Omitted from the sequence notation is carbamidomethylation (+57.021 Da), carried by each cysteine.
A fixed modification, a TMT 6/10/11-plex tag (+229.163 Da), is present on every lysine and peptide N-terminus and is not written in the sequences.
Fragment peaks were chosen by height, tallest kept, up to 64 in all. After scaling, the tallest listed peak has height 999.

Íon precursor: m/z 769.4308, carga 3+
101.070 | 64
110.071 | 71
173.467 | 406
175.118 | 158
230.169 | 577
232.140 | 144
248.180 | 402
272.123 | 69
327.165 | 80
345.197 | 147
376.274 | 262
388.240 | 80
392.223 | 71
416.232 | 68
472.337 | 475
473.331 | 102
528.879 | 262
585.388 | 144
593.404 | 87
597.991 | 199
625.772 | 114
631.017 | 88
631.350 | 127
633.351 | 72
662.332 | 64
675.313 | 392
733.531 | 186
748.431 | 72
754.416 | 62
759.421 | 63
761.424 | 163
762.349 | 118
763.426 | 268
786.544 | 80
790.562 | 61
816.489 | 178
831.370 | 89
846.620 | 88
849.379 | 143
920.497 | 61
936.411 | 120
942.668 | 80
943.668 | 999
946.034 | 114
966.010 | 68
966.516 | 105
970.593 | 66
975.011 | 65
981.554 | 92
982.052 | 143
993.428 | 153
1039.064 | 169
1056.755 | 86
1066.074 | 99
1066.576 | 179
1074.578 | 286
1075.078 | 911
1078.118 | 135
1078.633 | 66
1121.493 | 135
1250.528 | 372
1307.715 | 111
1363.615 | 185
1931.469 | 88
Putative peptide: DASGDSSSGQELPIKK (0.99)
PTMs: only the fixed ones
Calculated mass: 2305.2734 Da
Precursor mass error: -1.2 ppm
Cleavages seen: 13 of 15
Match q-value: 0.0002
Species: Chaetomium thermophilum
Neutral mass: 2305.271 Da
Ion assignments:
943.668  y(4)
230.169  whole tag
472.337  y(4)^2
675.313  b(5)
1250.528  b(11)
763.426  prec-H2O^3
528.879  y(5)^2
376.274  y(1)
733.531  y(2)
1363.615  b(12)
816.489  y(11)^2
993.428  b(9)
345.197  b(1)
982.052  y(15)^2 M+1
849.379  b(7)
1121.493  b(10)
631.350  y(14)^3 M+1
936.411  b(8)
762.349  b(6)
946.034  y(14)^2
966.516  b(15)^2 M+1
981.554  y(15)^2
831.370  b(7)-H2O
631.017  y(14)^3
846.620  y(3)
593.404  y(6)^2
1056.755  y(5)
388.240  a(2)
966.010  b(15)^2
416.232  b(2)
101.070  imm Q

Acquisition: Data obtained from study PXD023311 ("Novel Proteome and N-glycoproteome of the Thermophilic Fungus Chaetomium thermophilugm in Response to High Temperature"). Taxonomy: Thermochaetoides thermophila. Experimental condition: strain: CGMCC 3.17990; material: mycelium; medium: CCM medium; time: 3 days growth; temperature: 30, 50 and 55 °C mixed in one TMT set; fraction: 14. Proteins were proteolysed with trypsin. Spectra from Q Exactive Plus, fragmentation method HCD.